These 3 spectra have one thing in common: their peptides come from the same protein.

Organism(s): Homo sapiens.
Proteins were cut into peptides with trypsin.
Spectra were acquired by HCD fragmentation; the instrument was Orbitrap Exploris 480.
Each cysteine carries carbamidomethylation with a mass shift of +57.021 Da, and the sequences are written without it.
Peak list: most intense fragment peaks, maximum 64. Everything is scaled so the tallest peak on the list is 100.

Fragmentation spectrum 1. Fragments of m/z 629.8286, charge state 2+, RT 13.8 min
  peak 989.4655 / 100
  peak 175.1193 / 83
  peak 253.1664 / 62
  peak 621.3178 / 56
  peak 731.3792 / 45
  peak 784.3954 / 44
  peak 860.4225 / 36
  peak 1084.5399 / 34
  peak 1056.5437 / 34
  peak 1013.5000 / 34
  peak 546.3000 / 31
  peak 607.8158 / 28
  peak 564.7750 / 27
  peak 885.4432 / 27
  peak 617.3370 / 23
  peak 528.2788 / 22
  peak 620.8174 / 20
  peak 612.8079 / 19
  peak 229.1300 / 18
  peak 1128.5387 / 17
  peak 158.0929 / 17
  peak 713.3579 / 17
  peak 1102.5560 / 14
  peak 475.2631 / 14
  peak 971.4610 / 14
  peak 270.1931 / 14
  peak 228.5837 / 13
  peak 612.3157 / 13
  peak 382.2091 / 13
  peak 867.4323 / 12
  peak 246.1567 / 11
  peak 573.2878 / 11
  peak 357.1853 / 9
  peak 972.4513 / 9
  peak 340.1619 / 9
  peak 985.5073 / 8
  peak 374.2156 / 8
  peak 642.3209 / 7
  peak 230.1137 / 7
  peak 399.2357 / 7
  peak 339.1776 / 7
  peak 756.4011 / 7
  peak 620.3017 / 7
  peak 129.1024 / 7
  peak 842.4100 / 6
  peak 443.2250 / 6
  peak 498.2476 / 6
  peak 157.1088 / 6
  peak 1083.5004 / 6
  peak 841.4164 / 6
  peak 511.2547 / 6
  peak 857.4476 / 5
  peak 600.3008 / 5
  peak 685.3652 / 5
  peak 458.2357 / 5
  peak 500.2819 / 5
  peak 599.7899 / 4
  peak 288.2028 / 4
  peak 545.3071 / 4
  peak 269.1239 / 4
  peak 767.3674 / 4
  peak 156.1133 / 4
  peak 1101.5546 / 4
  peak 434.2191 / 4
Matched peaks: [(175.1193, "y1 +R"), (246.1567, "y2 +A"), (374.2156, "y3 +Q"), (475.2631, "y4 +T"), (546.3000, "y5 +A"), (617.3370, "y6 +A"), (731.3792, "y7 +N"), (860.4225, "y8 +E"), (989.4655, "y9 +E"), (573.2878, "y10^2 +R"), (270.1931, "b2 +LR"), (399.2357, "b3 +E"), (528.2788, "b4 +E"), (642.3209, "b5 +N"), (713.3579, "b6 +A"), (357.1853, "b6^2"), (784.3954, "b7 +A"), (885.4432, "b8 +T"), (443.2250, "b8^2"), (1013.5000, "b9 +Q"), (1084.5399, "b10 +A"), (157.1088, "y1-18"), (158.0929, "y1-17"), (229.1300, "y2-17"), (458.2357, "y4-17"), (842.4100, "y8-18"), (971.4610, "y9-18"), (1128.5387, "y10-17"), (564.7750, "y10-17^2"), (253.1664, "b2-17"), (382.2091, "b3-17"), (511.2547, "b4-17"), (767.3674, "b7-17"), (867.4323, "b8-18"), (434.2191, "b8-18^2"), (498.2476, "b9-18^2"), (500.2819, "a4"), (685.3652, "a6"), (756.4011, "a7"), (857.4476, "a8"), (985.5073, "a9"), (1056.5437, "a10"), (620.8174, "prec-18^2"), (621.3178, "prec-17^2"), (230.1137, "internal TQ")]
What it could be:
1. LREENAATQAR (near certain, 99%)

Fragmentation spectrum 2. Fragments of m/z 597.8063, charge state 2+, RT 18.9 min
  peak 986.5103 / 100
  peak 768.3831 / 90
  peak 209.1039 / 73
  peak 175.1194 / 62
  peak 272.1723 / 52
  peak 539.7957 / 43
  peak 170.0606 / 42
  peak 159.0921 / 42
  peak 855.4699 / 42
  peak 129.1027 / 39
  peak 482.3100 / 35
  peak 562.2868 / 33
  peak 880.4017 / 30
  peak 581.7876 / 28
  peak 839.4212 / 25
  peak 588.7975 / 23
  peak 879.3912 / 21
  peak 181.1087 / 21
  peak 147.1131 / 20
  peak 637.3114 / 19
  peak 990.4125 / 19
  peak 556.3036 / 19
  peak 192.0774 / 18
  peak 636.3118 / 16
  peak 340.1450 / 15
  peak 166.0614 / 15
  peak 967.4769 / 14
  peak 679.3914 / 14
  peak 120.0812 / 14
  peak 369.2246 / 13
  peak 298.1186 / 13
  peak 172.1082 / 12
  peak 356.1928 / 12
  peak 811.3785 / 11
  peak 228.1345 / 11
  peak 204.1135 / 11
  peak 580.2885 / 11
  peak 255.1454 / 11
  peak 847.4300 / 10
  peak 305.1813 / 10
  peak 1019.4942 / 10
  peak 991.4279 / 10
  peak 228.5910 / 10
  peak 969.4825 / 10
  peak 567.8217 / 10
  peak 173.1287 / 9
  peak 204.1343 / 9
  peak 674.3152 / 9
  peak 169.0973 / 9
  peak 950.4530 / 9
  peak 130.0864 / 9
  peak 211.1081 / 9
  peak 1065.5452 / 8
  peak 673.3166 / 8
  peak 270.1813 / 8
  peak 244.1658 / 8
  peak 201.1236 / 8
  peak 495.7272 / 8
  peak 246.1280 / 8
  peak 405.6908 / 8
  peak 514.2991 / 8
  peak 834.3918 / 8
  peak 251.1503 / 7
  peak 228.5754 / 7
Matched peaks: [(175.1194, "y1 +R"), (272.1723, "y2 +P"), (514.2991, "y4 +IE"), (855.4699, "y7 +NNI"), (986.5103, "y8 +M"), (562.2868, "y9^2 +H"), (209.1039, "b2 +AH"), (340.1450, "b3 +M"), (255.1454, "y2-17"), (969.4825, "y8-17"), (181.1087, "a2"), (588.7975, "prec-18^2")]
What it could be:
1. AHMNNIIEPR (near certain, 99%)

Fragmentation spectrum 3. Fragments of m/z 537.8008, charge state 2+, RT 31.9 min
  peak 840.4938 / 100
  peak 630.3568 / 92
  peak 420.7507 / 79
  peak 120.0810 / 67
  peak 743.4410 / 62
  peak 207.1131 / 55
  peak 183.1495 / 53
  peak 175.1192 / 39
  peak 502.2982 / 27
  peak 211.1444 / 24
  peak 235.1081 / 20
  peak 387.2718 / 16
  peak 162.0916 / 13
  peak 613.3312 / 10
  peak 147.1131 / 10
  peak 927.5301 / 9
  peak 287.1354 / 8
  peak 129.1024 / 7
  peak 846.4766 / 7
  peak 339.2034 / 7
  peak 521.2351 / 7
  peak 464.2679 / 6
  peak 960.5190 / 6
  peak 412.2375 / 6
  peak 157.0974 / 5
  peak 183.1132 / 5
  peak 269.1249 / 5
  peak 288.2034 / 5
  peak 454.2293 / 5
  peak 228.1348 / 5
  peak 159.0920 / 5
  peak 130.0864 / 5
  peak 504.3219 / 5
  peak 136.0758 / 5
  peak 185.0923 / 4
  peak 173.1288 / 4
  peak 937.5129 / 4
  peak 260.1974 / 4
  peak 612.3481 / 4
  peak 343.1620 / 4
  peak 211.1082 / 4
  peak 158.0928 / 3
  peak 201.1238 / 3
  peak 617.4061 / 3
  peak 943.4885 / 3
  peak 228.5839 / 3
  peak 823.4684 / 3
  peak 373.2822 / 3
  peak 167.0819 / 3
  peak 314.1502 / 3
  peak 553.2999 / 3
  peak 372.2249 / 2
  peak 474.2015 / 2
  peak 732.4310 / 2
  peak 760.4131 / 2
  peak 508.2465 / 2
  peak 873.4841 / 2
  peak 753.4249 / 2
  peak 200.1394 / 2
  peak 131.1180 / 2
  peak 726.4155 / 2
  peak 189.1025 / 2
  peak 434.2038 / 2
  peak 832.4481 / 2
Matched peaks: [(175.1192, "y1 +R"), (288.2034, "y2 +L"), (387.2718, "y3 +V"), (502.2982, "y4 +D"), (630.3568, "y5 +Q"), (743.4410, "y6 +L"), (372.2249, "y6^2"), (840.4938, "y7 +P"), (420.7507, "y7^2"), (927.5301, "y8 +S"), (464.2679, "y8^2"), (235.1081, "b2 +FS"), (158.0928, "y1-17"), (612.3481, "y5-18"), (613.3312, "y5-17"), (726.4155, "y6-17"), (823.4684, "y7-17"), (412.2375, "y7-17^2"), (314.1502, "b3-18"), (207.1131, "a2"), (157.0974, "internal SP-28"), (167.0819, "internal SP-18"), (183.1495, "internal PL-28"), (185.0923, "internal SP"), (211.1444, "internal PL"), (339.2034, "internal PLQ"), (343.1620, "internal QDV"), (454.2293, "internal PLQD"), (553.2999, "internal PLQDV"), (120.0810, "imm(F)")]
What it could be:
1. FSPLQDVLR (near certain, 99%)

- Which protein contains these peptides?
  Spindle and centriole-associated protein 1 (SPICE1, Q8N0Z3).

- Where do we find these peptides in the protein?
  LREENAATQAR (421-431), FSPLQDVLR (547-555), AHMNNIIEPR (684-693).

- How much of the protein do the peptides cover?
  30 of its 855 residues (4%).